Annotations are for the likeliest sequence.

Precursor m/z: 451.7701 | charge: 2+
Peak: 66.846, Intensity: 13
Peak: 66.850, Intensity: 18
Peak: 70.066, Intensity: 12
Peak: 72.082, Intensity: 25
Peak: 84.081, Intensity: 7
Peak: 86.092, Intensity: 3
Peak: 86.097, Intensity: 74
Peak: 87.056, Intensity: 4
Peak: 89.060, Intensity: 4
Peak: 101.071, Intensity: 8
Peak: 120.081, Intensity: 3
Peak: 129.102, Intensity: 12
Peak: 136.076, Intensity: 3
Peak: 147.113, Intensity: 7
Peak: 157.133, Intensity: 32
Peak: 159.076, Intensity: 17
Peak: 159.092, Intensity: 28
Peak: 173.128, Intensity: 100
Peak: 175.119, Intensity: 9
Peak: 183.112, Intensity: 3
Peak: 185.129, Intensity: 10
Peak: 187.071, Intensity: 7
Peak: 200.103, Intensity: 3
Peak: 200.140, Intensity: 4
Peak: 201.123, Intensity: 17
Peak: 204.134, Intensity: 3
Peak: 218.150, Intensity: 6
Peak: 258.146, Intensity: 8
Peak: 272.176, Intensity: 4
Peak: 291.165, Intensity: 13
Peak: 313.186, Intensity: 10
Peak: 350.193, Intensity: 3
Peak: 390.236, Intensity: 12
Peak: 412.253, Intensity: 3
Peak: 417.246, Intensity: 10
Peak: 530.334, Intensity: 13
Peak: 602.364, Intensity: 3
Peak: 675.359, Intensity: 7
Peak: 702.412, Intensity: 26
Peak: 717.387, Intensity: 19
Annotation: {"147.113": "y(1)", "204.134": "y(2)", "291.165": "y(3)", "390.236": "y(4)", "702.412": "y(8)", "201.123": "b(2)", "258.146": "b(3)", "129.102": "y(1)-H2O", "183.112": "b(2)-H2O", "173.128": "a(2)", "157.133": "internal AI-CO", "185.129": "internal AI", "200.103": "internal GAA", "313.186": "internal LGAA", "72.082": "imm(V)", "84.081": "imm(K-NH3)", "86.097": "imm(L/I)"}
Candidate: SLGAAIVSGK, 0.99
Monoisotopic mass: 901.5233 Da
Precursor error: +2.6 ppm
Source protein: GntR-family transcriptional regulator (CCNA_01487, A0A0H3C875)
Observed mass: 901.526 Da
Stretches of unproven order: S1-L2, A4-I6

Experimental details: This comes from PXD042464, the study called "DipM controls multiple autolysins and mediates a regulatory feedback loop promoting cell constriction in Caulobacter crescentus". Derived from Caulobacter vibrioides. Sample details: strain: NA1000 derivative; material: cells; extract: anti-FLAG co-immunoprecipitation after formaldehyde crosslinking. Proteins were subjected to digestion with trypsin. Fragmentation: HCD; instrument: Q Exactive Plus.